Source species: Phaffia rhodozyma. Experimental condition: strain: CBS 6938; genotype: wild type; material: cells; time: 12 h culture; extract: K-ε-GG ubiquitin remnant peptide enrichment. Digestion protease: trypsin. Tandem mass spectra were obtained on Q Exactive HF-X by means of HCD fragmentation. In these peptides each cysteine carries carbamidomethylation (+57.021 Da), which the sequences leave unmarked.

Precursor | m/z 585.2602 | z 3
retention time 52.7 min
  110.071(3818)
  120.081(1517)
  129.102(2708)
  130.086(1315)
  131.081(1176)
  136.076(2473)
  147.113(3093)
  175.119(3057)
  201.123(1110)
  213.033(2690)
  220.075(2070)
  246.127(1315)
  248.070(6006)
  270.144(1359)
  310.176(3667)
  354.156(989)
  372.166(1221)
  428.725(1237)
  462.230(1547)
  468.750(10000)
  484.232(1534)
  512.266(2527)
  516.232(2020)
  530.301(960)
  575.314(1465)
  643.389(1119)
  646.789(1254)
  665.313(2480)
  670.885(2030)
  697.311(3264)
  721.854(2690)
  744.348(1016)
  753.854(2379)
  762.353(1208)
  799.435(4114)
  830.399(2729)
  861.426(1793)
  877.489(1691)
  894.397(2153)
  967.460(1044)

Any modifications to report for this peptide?
Yes, this peptide carries oxidation on M9.

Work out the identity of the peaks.
H immonium 110.07, F immonium 120.08, y1 175.12, a2 220.08, b2 248.07, y4 462.23, y9-CH4SO(2+) 484.23, y9(2+) 516.23, y5 575.31, y11(2+) 646.79, y13-CH4SO(2+) 721.85, y13(2+) 753.85, y8-CH4SO 830.40, y8 894.40, y9-CH4SO 967.46

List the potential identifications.
SCLTNFHGM(+15.99)DITADR
P(correct): 99%

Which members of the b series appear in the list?
b2.

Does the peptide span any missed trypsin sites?
None.

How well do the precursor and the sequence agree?
Computed m/z 585.2593, giving +1.6 ppm error.